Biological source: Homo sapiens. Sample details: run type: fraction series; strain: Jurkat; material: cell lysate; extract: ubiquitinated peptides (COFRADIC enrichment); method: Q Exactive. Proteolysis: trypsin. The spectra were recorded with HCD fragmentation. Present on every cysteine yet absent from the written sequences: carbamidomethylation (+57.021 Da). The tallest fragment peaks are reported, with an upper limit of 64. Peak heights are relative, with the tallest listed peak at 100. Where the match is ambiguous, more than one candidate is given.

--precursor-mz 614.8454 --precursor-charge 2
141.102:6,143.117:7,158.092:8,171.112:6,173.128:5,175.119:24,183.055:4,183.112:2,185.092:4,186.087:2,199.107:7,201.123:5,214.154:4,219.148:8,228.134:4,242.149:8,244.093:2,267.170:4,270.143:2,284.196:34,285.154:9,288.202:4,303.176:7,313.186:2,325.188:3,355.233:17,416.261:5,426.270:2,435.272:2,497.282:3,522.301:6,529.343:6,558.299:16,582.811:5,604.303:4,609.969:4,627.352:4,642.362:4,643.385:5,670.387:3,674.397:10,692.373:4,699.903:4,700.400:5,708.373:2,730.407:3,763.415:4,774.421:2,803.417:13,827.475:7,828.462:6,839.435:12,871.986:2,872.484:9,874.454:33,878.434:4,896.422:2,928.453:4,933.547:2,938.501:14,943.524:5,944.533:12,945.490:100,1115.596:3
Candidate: [Acetyl]-LKAACNLLQR
How sure: 95%
Also possible: LK[Acetyl]AACNLLQR [5%]
These differ only in where the modification sits.
Theoretical neutral mass: 1227.6758 Da
Bonds covered: 8 of 9
Protein match: ATP-dependent 6-phosphofructokinase, platelet type (PFKP, Q01813)
Protein positions: 108-117
Species: Homo sapiens
Order not fixed by the main ion series: L1-K2
Annotated peaks, assuming the first:
- y1, 175.119
- y2, 303.176
- y3, 416.261
- y4, 529.343
- y5, 643.385
- y6, 803.417
- y7, 874.454
- y8, 945.490
- b2, 284.196
- b3, 355.233
- b4, 426.270
- y1-NH3, 158.092
- b2-NH3, 267.170
- internal LQ-CO, 214.154
- internal NL, 228.134
- internal LQ, 242.149